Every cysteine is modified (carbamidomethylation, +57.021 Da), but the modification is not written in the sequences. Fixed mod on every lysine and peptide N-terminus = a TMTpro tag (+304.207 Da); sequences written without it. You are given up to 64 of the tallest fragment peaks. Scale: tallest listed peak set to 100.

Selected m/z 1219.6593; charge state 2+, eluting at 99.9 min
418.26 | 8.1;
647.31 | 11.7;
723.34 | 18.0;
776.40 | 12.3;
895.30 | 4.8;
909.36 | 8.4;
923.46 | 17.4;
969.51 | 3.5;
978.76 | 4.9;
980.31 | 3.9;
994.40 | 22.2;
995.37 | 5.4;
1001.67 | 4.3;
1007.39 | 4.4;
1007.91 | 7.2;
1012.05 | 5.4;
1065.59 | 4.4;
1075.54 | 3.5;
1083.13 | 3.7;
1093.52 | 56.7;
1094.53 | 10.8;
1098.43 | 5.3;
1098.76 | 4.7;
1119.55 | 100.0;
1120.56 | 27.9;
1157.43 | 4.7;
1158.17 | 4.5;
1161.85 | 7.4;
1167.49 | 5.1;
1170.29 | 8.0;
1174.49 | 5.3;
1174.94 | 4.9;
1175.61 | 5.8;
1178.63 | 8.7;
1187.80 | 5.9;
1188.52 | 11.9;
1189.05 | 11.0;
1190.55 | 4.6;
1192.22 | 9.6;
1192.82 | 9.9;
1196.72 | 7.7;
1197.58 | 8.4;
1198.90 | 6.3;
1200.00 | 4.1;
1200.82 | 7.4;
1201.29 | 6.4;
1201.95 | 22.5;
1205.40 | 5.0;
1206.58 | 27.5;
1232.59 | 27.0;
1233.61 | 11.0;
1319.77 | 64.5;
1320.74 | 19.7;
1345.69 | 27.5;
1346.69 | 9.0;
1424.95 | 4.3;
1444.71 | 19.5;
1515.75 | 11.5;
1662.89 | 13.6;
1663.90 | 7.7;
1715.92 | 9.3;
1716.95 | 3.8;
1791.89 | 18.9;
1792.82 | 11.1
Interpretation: LGGDEFAVLLPIADSTTSATR 99%
Mods: only the fixed ones | Chemical formula: C101[13C]7H177N25[15N]2O36 | Monoisotopic mass: 2437.3025 Da | Taxon: Streptomyces formicae | Measured neutral mass: 2437.304 Da | Order taken from the database: G2-D4, P11-I12, A13-D14, S15-R21
Fragment matches:
418.26 | 8.1 b1;
647.31 | 11.7 b4;
723.34 | 18.0 y7;
776.40 | 12.3 b5;
895.30 | 4.8 a6;
909.36 | 8.4 y9;
923.46 | 17.4 b6;
969.51 | 3.5 ?;
978.76 | 4.9 ?;
980.31 | 3.9 ?;
994.40 | 22.2 b7;
995.37 | 5.4 b7 isotope;
1001.67 | 4.3 ?;
1007.39 | 4.4 ?;
1007.91 | 7.2 ?;
1012.05 | 5.4 ?;
1065.59 | 4.4 a8;
1075.54 | 3.5 b8-H2O;
1083.13 | 3.7 ?;
1093.52 | 56.7 b8;
1094.53 | 10.8 b8 isotope;
1098.43 | 5.3 ?;
1098.76 | 4.7 ?;
1119.55 | 100.0 y11;
1120.56 | 27.9 y11 isotope;
1157.43 | 4.7 ?;
1158.17 | 4.5 ?;
1161.85 | 7.4 ?;
1167.49 | 5.1 ?;
1170.29 | 8.0 ?;
1174.49 | 5.3 ?;
1174.94 | 4.9 ?;
1175.61 | 5.8 ?;
1178.63 | 8.7 a9;
1187.80 | 5.9 ?;
1188.52 | 11.9 b9-H2O;
1189.05 | 11.0 ?;
1190.55 | 4.6 ?;
1192.22 | 9.6 ?;
1192.82 | 9.9 ?;
1196.72 | 7.7 ?;
1197.58 | 8.4 ?;
1198.90 | 6.3 ?;
1200.00 | 4.1 ?;
1200.82 | 7.4 ?;
1201.29 | 6.4 ?;
1201.95 | 22.5 ?;
1205.40 | 5.0 ?;
1206.58 | 27.5 b9;
1232.59 | 27.0 y12;
1233.61 | 11.0 y12 isotope;
1319.77 | 64.5 b10;
1320.74 | 19.7 b10 isotope;
1345.69 | 27.5 y13;
1346.69 | 9.0 y13 isotope;
1424.95 | 4.3 ?;
1444.71 | 19.5 y14;
1515.75 | 11.5 y15;
1662.89 | 13.6 y16;
1663.90 | 7.7 y16 isotope;
1715.92 | 9.3 b14;
1716.95 | 3.8 b14 isotope;
1791.89 | 18.9 y17;
1792.82 | 11.1 y17 isotope

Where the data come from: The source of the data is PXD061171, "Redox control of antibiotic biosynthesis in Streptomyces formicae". Source species: Streptomyces formicae. Recorded for this sample: material: whole-cell biomass; medium: SFM agar; time: 5 days growth. Peptides were generated by digestion with trypsin. The instrument was Orbitrap Eclipse, and the fragmentation method was CID. Expect fragment mass errors of up to 0.5 m/z.